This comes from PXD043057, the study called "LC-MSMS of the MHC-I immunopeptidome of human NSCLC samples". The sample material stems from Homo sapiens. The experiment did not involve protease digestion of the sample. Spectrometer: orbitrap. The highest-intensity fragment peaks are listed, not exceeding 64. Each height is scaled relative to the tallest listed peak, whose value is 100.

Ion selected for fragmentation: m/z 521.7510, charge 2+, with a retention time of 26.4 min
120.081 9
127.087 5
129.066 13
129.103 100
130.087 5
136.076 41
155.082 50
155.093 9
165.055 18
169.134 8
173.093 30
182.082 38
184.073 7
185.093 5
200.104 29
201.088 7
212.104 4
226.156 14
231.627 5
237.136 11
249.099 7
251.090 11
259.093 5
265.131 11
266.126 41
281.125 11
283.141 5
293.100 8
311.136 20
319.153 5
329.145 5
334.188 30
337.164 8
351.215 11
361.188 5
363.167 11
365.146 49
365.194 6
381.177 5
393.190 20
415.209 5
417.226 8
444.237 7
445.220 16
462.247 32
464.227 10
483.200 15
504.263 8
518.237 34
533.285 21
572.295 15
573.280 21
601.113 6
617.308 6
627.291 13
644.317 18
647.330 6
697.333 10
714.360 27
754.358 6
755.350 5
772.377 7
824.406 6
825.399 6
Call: EAQPVHQAY
How sure: secure, 99%
Molecular formula: C46H67N13O15
Calculated mass: 1041.4880 Da
Cleavages seen: 6 of 8
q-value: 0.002
Observed mass: 1041.487 Da
Residues the ladder does not order: E1-A2, Q7-A8
What each peak is: y1 = 182.08; y3 = 381.18; y4 = 518.24; y5 = 617.31; y6 = 714.36; b2 = 201.09; b3 = 329.15; y3-18 = 363.17; y6-17 = 697.33; y7-17 = 825.40; b3-18 = 311.14; b6-18 = 644.32; b7-18 = 772.38; a2 = 173.09; PVH internal = 334.19; HQA internal = 337.16; VHQ internal = 365.19; QPVH internal = 462.25; PVHQA internal = 533.29; Y immonium = 136.08